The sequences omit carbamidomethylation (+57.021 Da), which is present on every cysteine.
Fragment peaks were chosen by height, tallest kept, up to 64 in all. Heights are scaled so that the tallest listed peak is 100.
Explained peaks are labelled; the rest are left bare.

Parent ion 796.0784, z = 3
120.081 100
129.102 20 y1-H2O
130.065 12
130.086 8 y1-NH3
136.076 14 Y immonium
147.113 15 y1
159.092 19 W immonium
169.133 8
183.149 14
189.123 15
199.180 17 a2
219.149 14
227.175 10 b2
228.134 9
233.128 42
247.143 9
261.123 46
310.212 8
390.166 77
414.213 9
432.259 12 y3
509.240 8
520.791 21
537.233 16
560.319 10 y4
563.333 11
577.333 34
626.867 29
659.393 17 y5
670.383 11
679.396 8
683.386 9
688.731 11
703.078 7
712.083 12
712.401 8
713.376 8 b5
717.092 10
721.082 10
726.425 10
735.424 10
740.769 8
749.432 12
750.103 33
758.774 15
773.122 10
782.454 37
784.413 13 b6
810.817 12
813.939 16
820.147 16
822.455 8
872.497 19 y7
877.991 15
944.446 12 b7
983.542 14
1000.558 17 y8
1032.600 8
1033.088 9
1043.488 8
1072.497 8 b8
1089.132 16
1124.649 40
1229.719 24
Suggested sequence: LIYHWACQTNVQNVVQWVK
Match confidence: 99%
Modified residues: only the fixed ones
Molecular formula: C110H164N30O28S
Calculated monoisotopic mass: 2385.2052 Da
Precursor error: +3.4 ppm
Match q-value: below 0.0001
From protein: Uncharacterized protein LOC113493124 (LOC113493124, A0A7E5VEQ8)
Measured neutral mass: 2385.213 Da
Order taken from the database: Y3-W5, T9-V11, N13-V14, W17-V18

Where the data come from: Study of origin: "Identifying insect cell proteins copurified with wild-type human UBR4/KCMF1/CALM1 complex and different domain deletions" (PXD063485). Source species: Trichoplusia ni. Conditions of this sample: strain: High Five cells; material: purified recombinant human UBR4/KCMF1/CALM1 complex with copurified insect proteins; extract: HisTrap affinity and size-exclusion purification. Peptides were generated by digestion with trypsin. The instrument was Orbitrap Exploris 480, and the fragmentation method was HCD.